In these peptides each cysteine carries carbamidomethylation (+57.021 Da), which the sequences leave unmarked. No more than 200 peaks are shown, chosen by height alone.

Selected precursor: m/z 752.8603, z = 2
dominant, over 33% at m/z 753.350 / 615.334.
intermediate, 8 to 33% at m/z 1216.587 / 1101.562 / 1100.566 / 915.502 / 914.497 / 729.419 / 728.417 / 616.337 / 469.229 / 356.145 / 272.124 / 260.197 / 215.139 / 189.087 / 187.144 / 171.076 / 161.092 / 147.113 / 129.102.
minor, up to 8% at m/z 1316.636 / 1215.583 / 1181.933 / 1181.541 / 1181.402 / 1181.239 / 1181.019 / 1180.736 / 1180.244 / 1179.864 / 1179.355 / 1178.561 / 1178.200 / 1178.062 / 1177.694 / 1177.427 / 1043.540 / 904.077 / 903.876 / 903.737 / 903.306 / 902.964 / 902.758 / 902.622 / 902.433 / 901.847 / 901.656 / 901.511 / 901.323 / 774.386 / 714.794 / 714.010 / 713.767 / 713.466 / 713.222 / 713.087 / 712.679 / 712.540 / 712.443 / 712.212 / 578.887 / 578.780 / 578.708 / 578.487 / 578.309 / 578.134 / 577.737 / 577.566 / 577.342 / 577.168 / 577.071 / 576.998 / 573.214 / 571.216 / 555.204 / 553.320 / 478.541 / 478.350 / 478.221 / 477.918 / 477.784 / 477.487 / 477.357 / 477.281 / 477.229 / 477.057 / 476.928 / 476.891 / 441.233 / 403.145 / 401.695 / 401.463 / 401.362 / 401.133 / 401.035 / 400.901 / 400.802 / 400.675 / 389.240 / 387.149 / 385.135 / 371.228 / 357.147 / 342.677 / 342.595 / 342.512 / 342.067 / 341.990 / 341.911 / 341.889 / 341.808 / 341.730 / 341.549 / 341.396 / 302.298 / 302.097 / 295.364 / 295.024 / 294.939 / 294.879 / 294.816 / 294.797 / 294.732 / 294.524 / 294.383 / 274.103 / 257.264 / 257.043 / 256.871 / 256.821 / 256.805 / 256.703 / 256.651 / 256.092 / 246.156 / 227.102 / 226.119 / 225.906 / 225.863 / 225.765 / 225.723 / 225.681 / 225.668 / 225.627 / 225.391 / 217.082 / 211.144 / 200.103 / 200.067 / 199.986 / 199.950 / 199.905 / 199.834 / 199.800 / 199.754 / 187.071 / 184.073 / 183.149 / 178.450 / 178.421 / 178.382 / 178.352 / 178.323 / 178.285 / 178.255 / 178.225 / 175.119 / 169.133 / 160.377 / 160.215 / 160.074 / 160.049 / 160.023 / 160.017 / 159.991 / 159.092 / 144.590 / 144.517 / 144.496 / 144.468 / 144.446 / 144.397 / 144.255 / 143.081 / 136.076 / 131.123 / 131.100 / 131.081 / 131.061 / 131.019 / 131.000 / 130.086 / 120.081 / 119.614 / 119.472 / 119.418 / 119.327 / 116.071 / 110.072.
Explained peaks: 615.334 y5; 914.497 y7; 616.337 y5 iso1; 728.417 y6; 189.087 b2; 161.092 a2; 356.145 int(PEE); 147.113 y1; 129.102 y1-18; 171.076 b2-18; 1100.566 y9; 915.502 y7 iso1; 260.197 y2; 469.229 int(LPEE); 272.124 b3-18; 1101.562 y9 iso1; 1216.587 y10 iso1; 729.419 y6 iso1; 1215.583 y10; 159.092 immonium W; 256.092 int(TDG-18); 371.228 y3-18; 274.103 int(TDG); 1316.636 y11; 573.214 b6-18; 357.147 int(PEE) iso1; 403.145 int(TDGE); 389.240 y3; 130.086 y1-17; 1043.540 y8; 302.097 int(DGE); 387.149 b4-18
Ranked matches:
1. TSTDGEWLPEEIK, 99%
Modifications: none
Explained intensity: 34%
Cleavages seen: 10 of 12
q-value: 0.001
From protein: Acyl-CoA N acyltransferase GNAT family (NAT10, A0A0F7SLD9)
Residues: 109-121
Protein's organism: Phaffia rhodozyma
Observed mass: 1503.706 Da
Order not shown by the fragments: T1-S2, P9-E10

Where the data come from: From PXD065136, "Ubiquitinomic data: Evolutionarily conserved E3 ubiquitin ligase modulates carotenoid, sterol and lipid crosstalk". The sample was prepared from Phaffia rhodozyma. The study asks how the E3 ubiquitin ligase PTR1 regulates carotenoid, sterol and lipid metabolism in the astaxanthin-producing yeast Xanthophyllomyces dendrorhous. Ubiquitinated peptides from wild-type strain CBS 6938 cells were compared with those from a PTR1-disrupted mutant. Experimental condition: strain: CBS 6938; material: cells; time: 12 h culture; extract: K-ε-GG ubiquitin remnant peptide enrichment. The digestion used trypsin. The instrument was Q Exactive HF-X, and the fragmentation method was HCD.